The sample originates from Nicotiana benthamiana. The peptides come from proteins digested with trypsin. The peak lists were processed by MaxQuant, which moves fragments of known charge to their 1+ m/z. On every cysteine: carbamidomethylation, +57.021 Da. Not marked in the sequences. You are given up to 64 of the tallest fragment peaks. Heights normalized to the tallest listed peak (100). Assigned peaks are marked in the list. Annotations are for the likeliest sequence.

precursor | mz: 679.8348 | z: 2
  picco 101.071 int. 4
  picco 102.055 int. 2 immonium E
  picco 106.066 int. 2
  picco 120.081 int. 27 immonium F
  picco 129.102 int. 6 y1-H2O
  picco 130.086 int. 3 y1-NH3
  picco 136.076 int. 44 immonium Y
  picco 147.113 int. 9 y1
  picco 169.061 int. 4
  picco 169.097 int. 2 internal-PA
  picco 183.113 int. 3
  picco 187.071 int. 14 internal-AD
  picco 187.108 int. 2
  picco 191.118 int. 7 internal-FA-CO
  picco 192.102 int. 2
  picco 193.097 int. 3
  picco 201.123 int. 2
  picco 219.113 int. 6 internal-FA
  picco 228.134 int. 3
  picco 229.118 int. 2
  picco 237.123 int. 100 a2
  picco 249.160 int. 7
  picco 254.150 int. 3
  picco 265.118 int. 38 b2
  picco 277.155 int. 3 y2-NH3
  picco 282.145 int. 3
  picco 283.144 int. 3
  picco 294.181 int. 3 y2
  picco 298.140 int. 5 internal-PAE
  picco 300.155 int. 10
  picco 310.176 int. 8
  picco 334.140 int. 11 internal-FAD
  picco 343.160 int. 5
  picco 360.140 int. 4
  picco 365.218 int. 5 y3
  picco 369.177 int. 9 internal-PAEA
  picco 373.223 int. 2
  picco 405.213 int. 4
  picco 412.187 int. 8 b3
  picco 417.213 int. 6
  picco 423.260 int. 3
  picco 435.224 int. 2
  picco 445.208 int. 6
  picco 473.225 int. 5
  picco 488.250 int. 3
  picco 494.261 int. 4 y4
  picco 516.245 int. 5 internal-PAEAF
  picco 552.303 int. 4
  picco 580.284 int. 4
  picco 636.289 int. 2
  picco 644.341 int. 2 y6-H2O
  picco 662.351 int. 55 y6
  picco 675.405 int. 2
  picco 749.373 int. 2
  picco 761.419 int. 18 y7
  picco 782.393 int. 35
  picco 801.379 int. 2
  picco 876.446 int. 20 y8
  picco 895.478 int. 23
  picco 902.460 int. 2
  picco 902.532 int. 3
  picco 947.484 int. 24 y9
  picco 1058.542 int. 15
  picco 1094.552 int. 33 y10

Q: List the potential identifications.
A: TYFADVPAEAFK
Match probability: 0.99

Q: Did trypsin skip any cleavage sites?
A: None present.